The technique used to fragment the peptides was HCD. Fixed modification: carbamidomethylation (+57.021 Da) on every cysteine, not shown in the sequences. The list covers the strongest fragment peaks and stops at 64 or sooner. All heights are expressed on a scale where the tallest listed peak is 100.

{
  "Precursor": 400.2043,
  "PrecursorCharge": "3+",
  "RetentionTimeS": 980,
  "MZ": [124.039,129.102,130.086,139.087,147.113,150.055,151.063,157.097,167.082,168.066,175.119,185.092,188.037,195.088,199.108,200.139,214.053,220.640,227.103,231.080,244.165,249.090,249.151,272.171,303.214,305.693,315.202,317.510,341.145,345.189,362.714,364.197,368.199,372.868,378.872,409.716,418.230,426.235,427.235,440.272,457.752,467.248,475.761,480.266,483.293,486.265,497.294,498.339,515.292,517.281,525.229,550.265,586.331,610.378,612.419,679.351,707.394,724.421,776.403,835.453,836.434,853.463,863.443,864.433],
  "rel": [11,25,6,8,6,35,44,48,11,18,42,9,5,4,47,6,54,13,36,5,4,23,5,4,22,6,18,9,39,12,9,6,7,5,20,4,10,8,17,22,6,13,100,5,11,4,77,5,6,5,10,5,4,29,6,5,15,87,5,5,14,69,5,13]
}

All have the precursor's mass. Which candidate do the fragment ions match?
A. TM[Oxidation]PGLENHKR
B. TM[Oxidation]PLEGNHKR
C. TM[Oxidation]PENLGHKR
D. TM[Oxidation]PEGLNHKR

Answer: C

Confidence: very strong, 99%
Labelled peaks:
y1 175.119
b2-CH4SO 185.092
GH internal 195.088
PE-CO internal 199.108
y3²⁺ 220.640
PE internal 227.103
b2-H2O 231.080
b2 249.090
y4²⁺ 249.151
y2 303.214
y5²⁺ 305.693
y8³⁺ 317.510
PEN internal 341.145
y6²⁺ 362.714
precursor-CH4SO³⁺ 378.872
y7-H2O²⁺ 418.230
y7²⁺ 427.235
y3 440.272
y8-NH3²⁺ 467.248
y8²⁺ 475.761
y4-NH3 480.266
y4 497.294
b5-CH4SO 525.229
y5 610.378
y6-NH3 707.394
y6 724.421
y7-H2O 835.453
y7-NH3 836.434
y7 853.463